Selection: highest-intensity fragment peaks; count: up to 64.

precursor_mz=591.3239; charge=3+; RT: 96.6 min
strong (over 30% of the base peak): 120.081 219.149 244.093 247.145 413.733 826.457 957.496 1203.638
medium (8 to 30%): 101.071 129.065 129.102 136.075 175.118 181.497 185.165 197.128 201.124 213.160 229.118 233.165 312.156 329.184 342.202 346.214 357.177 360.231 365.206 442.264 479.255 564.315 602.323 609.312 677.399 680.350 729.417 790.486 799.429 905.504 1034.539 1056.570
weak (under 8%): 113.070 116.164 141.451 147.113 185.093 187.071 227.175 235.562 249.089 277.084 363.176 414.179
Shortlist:
- GADLLVFVMPHQFVAK | confident
Modifications: none; Calculated mass: 1770.9491 Da; Precursor error: +0.4 ppm; Cleavages seen: 9 of 15; Source protein: Glycerol-3-phosphate dehydrogenase [NAD(+)] (TGME49_307570, S8EVM9); Position in protein: 552-567; Protein's organism: Toxoplasma gondii; Stretches of unproven order: G1-A2, L5-V6, H11-A15
Explained peaks:
y(1) 147.11
y(6)^2 365.21
y(7) 826.46
y(7)^2 413.73
y(8) 957.50
y(8)^2 479.26
y(9) 1056.57
y(10) 1203.64
y(10)^2 602.32
b(2) 129.07
b(3) 244.09
b(4) 357.18
y(1)-H2O 129.10
y(2)-NH3 201.12
a(2) 101.07
a(4) 329.18
int(LV-CO) 185.17
int(AD) 187.07
int(LV) 213.16
int(VF-CO) 219.15
int(LL) 227.18
int(DL) 229.12
int(VF) 247.15
int(DLL) 342.20
int(VFV) 346.21
int(LVF) 360.23
int(PHQ) 363.18
int(PHQFV) 609.31
int(PHQFVA) 680.35
immonium F 120.08

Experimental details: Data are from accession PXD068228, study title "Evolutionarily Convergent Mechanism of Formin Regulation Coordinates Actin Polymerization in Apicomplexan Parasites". The specimen is from Toxoplasma gondii ME49. Experimental condition: strain: ME49; extract: in-gel tryptic digest. The proteins were cleaved with trypsin. Instrument = Orbitrap Eclipse.